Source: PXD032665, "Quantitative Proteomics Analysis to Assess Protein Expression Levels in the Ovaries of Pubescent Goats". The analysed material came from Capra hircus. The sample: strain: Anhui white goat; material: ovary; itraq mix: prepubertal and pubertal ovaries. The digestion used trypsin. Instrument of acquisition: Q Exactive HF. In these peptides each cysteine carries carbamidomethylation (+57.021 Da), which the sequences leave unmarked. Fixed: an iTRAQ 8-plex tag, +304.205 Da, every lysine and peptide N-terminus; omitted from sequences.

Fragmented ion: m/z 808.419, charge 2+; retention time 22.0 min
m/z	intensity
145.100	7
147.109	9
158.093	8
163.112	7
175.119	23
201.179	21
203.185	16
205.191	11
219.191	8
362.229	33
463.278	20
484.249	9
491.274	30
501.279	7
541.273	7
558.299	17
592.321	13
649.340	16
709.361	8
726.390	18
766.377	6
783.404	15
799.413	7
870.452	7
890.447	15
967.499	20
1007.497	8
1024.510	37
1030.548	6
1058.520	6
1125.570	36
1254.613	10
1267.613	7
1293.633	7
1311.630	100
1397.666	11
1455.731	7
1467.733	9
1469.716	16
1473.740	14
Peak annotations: y1+ +R 175.119 | y5+ 501.279 | y6+ +G 558.299 | y8+ +PA 726.390 | y9+ +G 783.404 | y10+ +S 870.452 | y11+ +P 967.499 | y11++ 484.249 | y12+ +G 1024.510 | y13+ +T 1125.570 | y14+ +E 1254.613 | b1+ +G 362.229 | b2+ +E 491.274 | b3+ +T 592.321 | b4+ +G 649.340 | b7+ +PSG 890.447 | y1-NH3+ 158.093 | y6-NH3+ 541.273 | y8-NH3+ 709.361 | y9-NH3+ 766.377 | y12-NH3+ 1007.497 | a2+ 463.278 | prec-H2O++ 799.413
Likeliest peptide: GETGPSGPAGPTGAR [confident]
Elemental formula: C60[13C]7H110N21[15N]O24 | Calculated monoisotopic mass: 1614.8269 Da | Matched intensity: 59% | Backbone bonds with an ion: 10 of 14 | Measured neutral mass: 1614.823 Da | Residues the ladder does not order: P8-A9, P11-A14